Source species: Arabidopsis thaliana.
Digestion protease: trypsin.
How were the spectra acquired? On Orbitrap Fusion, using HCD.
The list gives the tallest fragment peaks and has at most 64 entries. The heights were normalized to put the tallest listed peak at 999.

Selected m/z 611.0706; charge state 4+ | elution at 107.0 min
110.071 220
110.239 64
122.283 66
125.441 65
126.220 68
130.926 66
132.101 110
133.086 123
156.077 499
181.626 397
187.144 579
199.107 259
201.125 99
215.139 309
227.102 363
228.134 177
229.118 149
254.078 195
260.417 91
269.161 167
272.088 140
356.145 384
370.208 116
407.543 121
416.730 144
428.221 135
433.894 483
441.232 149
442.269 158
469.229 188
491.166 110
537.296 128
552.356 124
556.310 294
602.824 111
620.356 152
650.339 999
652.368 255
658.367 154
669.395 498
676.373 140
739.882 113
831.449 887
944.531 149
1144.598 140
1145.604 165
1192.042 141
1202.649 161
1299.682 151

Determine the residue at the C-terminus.
Histidine (H)

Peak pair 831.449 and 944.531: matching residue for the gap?
The peaks are 113.082 apart, matching leucine or isoleucine (L/I) with residue mass 113.084.

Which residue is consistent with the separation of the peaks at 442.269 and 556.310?
Observed difference: 114.041. Matching residue: asparagine (N). Residue mass: 114.043.

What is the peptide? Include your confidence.
* TLVQNLLDSSAPEELPNHLTLH, 0.99

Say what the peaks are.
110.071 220 imm(H)
110.239 64 unknown
122.283 66 unknown
125.441 65 unknown
126.220 68 unknown
130.926 66 unknown
132.101 110 unknown
133.086 123 unknown
156.077 499 y1
181.626 397 unknown
187.144 579 a2
199.107 259 internal PE-CO
201.125 99 internal LD-CO
215.139 309 b2
227.102 363 internal PE
228.134 177 internal VQ
229.118 149 internal LD
254.078 195 unknown
260.417 91 unknown
269.161 167 y2
272.088 140 unknown
356.145 384 internal PEE
370.208 116 y3
407.543 121 unknown
416.730 144 unknown
428.221 135 unknown
433.894 483 y11 3+
441.232 149 unknown
442.269 158 b4
469.229 188 internal PEEL
491.166 110 unknown
537.296 128 y9 2+
552.356 124 unknown
556.310 294 b5
602.824 111 unknown
620.356 152 y5
650.339 999 y11 2+
652.368 255 b6-NH3
658.367 154 unknown
669.395 498 b6
676.373 140 unknown
739.882 113 unknown
831.449 887 y7
944.531 149 y8
1144.598 140 unknown
1145.604 165 unknown
1192.042 141 unknown
1202.649 161 unknown
1299.682 151 y11